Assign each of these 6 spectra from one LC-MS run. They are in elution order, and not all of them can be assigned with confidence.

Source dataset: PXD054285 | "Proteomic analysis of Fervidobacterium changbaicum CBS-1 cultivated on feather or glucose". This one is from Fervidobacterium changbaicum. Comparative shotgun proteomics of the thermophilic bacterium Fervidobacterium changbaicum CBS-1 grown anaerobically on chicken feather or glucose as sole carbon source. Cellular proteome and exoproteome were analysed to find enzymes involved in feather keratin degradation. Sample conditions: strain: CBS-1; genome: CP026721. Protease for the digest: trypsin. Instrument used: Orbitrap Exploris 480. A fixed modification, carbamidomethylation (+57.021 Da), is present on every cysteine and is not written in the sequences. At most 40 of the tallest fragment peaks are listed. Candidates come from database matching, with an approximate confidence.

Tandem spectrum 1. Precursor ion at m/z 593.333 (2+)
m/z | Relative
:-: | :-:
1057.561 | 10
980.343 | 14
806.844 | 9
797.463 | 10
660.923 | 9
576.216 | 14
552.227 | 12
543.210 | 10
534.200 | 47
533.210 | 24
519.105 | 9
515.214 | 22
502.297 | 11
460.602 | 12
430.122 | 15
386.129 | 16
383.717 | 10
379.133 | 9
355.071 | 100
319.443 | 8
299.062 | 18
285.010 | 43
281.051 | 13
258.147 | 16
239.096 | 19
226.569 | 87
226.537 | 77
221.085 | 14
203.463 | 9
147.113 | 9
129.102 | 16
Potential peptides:
#1 KGQQEIINQK, 0.90
Cleavages seen: 4 of 9
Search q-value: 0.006
Measured neutral mass: 1184.651 Da
Annotation:
147.113,y1
502.297,y4
1057.561,y9
797.463,b7
129.102,y1-H2O
258.147,y2-NH3

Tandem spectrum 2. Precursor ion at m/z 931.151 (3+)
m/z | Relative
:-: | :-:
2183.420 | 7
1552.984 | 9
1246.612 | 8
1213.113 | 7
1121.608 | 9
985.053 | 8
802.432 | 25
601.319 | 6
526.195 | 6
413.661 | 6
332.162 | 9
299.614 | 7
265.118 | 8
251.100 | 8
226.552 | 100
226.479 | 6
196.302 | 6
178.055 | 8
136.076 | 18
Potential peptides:
#1 VSYEAGSEGVVLLKNDNTLPINETTK, 0.60
#2 anything else, 0.40
Measured neutral mass: 2790.431 Da
Annotation:
802.432,y7
985.053,y18 2+
1121.608,y21 2+
332.162,b3-H2O
1213.113,b23-H2O 2+
136.076,imm. Y

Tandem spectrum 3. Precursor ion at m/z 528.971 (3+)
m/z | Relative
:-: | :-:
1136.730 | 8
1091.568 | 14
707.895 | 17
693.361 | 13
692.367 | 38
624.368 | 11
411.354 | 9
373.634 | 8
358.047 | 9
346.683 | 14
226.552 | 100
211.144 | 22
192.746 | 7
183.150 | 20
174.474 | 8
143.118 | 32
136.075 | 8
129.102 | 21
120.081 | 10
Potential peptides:
#1 GLPLIGDKVPEFTAK, 0.60
#2 anything else, 0.40
Measured neutral mass: 1583.891 Da
Annotation:
692.367,y6
346.683,y6 2+
1091.568,y10
707.895,y13 2+
129.102,y1-H2O
143.118,a2
624.368,int PLIGDK
120.081,imm. F

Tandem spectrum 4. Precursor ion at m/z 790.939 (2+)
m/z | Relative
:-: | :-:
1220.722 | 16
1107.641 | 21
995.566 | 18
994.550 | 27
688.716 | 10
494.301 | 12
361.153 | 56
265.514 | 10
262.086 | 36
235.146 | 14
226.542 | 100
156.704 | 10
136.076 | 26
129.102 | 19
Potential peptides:
#1 M[Oxidation]NVLLGVSSGIAIYK, 0.90
Cleavages seen: 5 of 14
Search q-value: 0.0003
Measured neutral mass: 1579.863 Da
Annotation:
494.301,y4
994.550,y10
1107.641,y11
1220.722,y12
262.086,b2
361.153,b3
129.102,y1-H2O
136.076,imm. Y

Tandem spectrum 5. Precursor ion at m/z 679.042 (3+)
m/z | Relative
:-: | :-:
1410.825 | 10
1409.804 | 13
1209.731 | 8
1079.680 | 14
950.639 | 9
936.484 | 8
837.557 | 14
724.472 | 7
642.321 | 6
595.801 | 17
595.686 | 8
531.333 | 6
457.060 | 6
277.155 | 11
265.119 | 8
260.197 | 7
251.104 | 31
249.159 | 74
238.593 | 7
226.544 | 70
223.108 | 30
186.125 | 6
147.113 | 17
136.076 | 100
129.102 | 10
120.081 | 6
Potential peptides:
#1 YISYVSNEEIITHLLIK, 0.99
Cleavages seen: 8 of 16
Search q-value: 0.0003
Measured neutral mass: 2034.104 Da
Annotation:
147.113,y1
260.197,y2
724.472,y6
837.557,y7
950.639,y8
1079.680,y9
1409.804,y12
277.155,b2
129.102,y1-H2O
249.159,a2
223.108,int SY-CO
251.104,int SY
136.076,imm. Y

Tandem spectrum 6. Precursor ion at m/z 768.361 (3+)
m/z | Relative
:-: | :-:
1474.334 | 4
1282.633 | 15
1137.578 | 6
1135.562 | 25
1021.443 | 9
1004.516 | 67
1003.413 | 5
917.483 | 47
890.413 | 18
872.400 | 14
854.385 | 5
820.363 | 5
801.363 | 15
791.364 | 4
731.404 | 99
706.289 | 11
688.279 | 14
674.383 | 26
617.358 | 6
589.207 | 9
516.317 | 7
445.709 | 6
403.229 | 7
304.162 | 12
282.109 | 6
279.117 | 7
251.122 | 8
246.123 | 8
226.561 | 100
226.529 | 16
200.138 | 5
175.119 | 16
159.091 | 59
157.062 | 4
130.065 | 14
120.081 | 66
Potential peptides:
#1 ETSSSDVIAMFMSWGGTLVER, 0.99
Cleavages seen: 13 of 20
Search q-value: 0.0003
Measured neutral mass: 2302.061 Da
Annotation:
175.119,y1
304.162,y2
403.229,y3
516.317,y4
617.358,y5
674.383,y6
731.404,y7
917.483,y8
1004.516,y9
1135.562,y10
1282.633,y11
706.289,b7
890.413,b9
1021.443,b10
589.207,b6-H2O
688.279,b7-H2O
801.363,b8-H2O
872.400,b9-H2O
251.122,int MF-CO
279.117,int MF
120.081,imm. F
159.091,imm. W